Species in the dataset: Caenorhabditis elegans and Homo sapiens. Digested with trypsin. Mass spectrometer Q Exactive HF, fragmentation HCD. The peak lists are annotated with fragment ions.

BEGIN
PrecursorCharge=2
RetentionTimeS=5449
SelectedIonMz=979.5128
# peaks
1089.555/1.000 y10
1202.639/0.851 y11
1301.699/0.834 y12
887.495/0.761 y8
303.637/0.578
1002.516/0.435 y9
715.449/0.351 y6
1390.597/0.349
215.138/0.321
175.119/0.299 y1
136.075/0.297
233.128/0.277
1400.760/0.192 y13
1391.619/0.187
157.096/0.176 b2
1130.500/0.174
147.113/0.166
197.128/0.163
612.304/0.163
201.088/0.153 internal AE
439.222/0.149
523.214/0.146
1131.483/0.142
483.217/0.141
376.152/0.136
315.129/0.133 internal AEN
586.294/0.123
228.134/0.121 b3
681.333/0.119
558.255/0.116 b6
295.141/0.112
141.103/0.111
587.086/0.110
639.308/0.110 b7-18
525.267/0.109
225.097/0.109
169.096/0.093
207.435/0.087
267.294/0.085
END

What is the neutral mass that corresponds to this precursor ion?
(m/z − 1.00728) × 2 = 1957.011 Da.

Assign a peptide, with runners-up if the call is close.
GVAENSVVISN(+0.98)GDINLSLR, probability 99%

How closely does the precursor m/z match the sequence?
m/z calculated: 979.5131. Resulting error: -0.3 ppm.

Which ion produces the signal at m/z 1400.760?
That peak, m/z 1400.760, is y13: the last 13 residues (VVISNGDINLSLR), charge 1+.

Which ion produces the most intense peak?
m/z 1089.555 corresponds to y10, i.e. the last 10 residues (SNGDINLSLR), charge 1+.